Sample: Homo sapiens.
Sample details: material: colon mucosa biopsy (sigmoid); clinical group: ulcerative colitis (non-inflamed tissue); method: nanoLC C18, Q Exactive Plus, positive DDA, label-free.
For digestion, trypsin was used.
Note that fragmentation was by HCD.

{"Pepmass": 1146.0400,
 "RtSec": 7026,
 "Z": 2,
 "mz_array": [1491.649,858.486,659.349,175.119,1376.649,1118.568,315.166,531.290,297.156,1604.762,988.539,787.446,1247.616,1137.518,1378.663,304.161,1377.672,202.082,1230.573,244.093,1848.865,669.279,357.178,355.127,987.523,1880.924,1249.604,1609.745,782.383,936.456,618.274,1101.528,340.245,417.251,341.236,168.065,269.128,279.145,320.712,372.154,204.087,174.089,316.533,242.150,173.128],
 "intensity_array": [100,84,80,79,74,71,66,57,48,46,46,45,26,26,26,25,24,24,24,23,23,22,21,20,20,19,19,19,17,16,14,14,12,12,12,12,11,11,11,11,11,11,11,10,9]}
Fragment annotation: 175.12 [y1+ +R]; 304.16 [y2+ +E]; 417.25 [y3+ +L]; 531.29 [y4+ +N]; 659.35 [y5+ +Q]; 787.45 [y6+ +K]; 858.49 [y7+ +A]; 987.52 [y8+ +E]; 1118.57 [y9+ +M]; 1247.62 [y10+ +E]; 1376.65 [y11+ +E]; 1604.76 [y13+ +LD]; 202.08 [b2+ +NS]; 315.17 [b3+ +L]; 1101.53 [y9-NH3+]; 1230.57 [y10-NH3+]; 297.16 [b3-H2O+]; 669.28 [b6-NH3+]; 174.09 [a2+]; 242.15 [int(LQ)]; 244.09 [int(QD)]; 357.18 [int(LQD)]; 372.15 [int(QDQ)]
Proposed peptide: NSLQDQLDEEMEAKQNLER isolated at M+1, probable, 90%
Modified residues: none | Share of listed intensity explained: 66% | Bonds covered: 14 of 18 | Protein: Myosin-11 (MYH11, P35749) | Position in protein: 1346-1364 | Protein's organism: Homo sapiens | Observed mass: 2290.065 Da (M+1 peak) | Order not shown by the fragments: N1-S2, Q4-Q6, L7-D8